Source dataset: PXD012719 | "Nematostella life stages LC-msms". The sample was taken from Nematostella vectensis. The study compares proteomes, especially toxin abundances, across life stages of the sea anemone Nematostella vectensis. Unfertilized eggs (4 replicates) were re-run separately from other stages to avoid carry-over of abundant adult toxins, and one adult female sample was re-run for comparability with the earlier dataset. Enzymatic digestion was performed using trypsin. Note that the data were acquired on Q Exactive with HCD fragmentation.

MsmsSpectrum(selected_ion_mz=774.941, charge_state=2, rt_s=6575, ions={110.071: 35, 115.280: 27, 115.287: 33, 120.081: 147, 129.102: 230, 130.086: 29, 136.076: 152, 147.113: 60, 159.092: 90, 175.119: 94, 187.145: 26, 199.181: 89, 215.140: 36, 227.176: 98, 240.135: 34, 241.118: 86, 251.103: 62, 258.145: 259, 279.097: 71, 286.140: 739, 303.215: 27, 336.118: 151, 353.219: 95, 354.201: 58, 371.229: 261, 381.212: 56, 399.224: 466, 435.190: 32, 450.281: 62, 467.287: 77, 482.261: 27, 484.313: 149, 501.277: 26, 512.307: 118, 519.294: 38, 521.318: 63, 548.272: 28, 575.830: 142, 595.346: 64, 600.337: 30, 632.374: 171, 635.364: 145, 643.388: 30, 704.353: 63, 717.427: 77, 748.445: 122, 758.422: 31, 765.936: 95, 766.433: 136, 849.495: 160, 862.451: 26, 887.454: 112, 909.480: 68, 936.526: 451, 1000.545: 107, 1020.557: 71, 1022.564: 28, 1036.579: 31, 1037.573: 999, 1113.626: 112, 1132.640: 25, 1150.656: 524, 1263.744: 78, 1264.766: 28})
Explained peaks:
- y1, 147.11
- y7, 909.48
- y8, 1037.57
- y8^2, 519.29
- y9, 1150.66
- y9^2, 575.83
- y10, 1263.74
- y10^2, 632.37
- b2, 286.14
- b3, 399.22
- b4, 512.31
- y1-H2O, 129.10
- y1-NH3, 130.09
- y8-NH3, 1020.56
- y9-H2O, 1132.64
- b3-H2O, 381.21
- a2, 258.15
- a3, 371.23
- a4, 484.31
- prec-H2O^2, 765.94
- prec-NH3^2, 766.43
- int(LI-CO), 199.18
- int(LI), 227.18
- imm. Y, 136.08
- imm. W, 159.09
Best match: [Carbamyl]-ELILKYWDKGIK
Certainty: 35%
Other possibilities: none